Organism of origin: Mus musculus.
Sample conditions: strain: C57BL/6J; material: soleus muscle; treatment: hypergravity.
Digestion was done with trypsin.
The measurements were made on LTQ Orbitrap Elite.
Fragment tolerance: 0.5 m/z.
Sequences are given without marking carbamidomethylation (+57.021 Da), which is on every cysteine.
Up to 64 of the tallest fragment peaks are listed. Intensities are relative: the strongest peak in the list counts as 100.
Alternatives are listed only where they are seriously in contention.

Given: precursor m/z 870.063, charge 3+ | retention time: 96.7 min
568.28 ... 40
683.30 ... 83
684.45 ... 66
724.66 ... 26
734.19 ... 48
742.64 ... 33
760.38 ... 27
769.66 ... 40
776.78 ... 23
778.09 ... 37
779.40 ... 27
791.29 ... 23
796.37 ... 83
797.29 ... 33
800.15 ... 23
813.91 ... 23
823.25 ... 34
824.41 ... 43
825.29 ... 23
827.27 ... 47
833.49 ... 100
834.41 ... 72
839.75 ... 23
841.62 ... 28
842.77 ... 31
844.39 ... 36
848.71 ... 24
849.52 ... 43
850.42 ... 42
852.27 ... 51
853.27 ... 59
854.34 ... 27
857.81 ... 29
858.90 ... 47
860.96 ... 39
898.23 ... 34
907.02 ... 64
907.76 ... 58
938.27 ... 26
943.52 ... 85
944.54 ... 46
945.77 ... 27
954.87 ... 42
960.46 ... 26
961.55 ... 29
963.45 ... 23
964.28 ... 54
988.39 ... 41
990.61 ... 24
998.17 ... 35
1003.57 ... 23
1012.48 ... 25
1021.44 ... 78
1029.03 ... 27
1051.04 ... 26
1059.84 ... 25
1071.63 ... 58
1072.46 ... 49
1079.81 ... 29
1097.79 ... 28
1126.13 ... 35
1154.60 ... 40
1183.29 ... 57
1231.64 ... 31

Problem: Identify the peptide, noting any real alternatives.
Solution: ATAEQLKTVM(+15.99)DDFAQFLDTCCK, 0.99

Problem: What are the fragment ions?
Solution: 833.49: b15^2 | 943.52: y7 | 683.30: y5 | 796.37: y6 | 1021.44: b18^2 | 907.02: b16^2 | 1071.63: y8 or b19^2 | 1183.29: y19^2 | 734.19: b13^2 | 944.54: y7 isotope | 769.66: b14^2 | 568.28: y4 | 998.17: y16^2 | 797.29: y6 isotope | 1231.64: b21^2 | 779.40: y6-17 | 760.38: y12^2 or b14-18^2 | 963.45: b17^2

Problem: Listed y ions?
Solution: y4, y5, y6, y7, y16 and y19.